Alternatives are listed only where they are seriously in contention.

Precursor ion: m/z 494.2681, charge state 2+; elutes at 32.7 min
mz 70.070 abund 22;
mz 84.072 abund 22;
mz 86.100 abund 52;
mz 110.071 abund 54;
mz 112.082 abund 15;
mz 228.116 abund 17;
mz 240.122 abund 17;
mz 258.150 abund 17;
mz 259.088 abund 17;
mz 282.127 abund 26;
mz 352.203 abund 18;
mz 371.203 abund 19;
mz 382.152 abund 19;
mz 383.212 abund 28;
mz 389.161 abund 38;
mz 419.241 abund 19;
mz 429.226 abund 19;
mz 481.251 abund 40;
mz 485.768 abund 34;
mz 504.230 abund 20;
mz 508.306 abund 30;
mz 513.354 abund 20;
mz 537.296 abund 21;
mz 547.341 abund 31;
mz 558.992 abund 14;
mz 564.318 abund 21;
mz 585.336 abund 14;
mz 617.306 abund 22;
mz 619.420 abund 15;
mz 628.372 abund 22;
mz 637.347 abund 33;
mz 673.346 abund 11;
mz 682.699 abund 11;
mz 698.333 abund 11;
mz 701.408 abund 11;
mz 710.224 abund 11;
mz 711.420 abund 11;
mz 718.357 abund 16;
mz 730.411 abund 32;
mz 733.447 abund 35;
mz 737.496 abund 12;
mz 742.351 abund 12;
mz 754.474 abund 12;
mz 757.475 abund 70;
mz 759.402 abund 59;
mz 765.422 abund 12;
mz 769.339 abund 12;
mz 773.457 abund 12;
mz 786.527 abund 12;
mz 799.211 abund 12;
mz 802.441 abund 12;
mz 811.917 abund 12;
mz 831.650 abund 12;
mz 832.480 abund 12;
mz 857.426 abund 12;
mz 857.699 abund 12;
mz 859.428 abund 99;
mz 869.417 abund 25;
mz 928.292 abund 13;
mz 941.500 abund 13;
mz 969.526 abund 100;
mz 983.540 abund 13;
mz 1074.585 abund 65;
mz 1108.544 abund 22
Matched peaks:
m/z 504.230: y5+
m/z 617.306: y6+
m/z 859.428: y8+
m/z 258.150: b2+
m/z 628.372: b6+
m/z 765.422: b7+
m/z 383.212: b7++
m/z 110.071: immonium H
Sequence: KELISGHGF (98%)
Modifications: none
Chemical formula: C45H70N12O13
Error: +3.2 ppm
Explained intensity: 18%
Cleavages seen: 6 of 8
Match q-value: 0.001
From protein: Cell division cycle protein 20 homolog (CDC20, Q12834)
Location: 412-420
Protein's organism: Homo sapiens
Order not fixed by the main ion series: S5-G6, G8-F9

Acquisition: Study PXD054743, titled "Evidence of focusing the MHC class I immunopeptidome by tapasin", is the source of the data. Sample origin: Homo sapiens. The sample: strain: LCL 721.220; material: B-lymphoblast cell line; genotype: HLA-B*44:05 with tapasin; extract: MHC class I immunoaffinity purified peptides, acid eluted; fraction: 4. The experiment did not involve protease digestion of the sample. Mass spectrometer: TripleTOF 5600.